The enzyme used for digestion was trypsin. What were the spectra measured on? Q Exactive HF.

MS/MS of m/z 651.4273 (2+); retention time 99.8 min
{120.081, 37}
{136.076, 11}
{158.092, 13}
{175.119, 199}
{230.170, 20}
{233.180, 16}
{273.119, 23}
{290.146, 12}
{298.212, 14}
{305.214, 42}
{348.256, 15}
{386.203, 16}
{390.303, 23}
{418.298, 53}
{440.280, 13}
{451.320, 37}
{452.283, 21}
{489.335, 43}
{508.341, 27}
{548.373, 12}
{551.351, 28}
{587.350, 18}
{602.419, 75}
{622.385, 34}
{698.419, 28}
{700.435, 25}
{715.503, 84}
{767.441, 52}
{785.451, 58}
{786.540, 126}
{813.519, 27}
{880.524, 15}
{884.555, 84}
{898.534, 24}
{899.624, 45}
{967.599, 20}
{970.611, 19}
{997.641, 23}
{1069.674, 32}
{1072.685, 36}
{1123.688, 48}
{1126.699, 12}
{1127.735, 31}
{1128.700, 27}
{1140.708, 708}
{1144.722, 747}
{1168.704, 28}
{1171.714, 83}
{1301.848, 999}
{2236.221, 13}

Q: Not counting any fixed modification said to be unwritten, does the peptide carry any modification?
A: Yep: a TMTpro tag on the N-terminus.

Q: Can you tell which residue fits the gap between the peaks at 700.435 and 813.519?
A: The observed gap, 113.084, agrees with the residue mass of leucine or isoleucine (L/I), 113.084.

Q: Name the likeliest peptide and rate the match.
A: (tmtpro)-LALLALLDR
Confidence in the match: firm, 99%

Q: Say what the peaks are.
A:
- 158.092: y1-NH3
- 175.119: y1
- 273.119: y2-NH3
- 290.146: y2
- 298.212: internal-ALL
- 305.214: intact tag
- 386.203: y3-NH3
- 390.303: a1
- 418.298: b1
- 489.335: b2
- 587.350: y5
- 602.419: b3
- 700.435: y6
- 715.503: b4
- 786.540: b5
- 813.519: y7
- 884.555: y8
- 899.624: b6
- 1127.735: b8
- 1301.848: p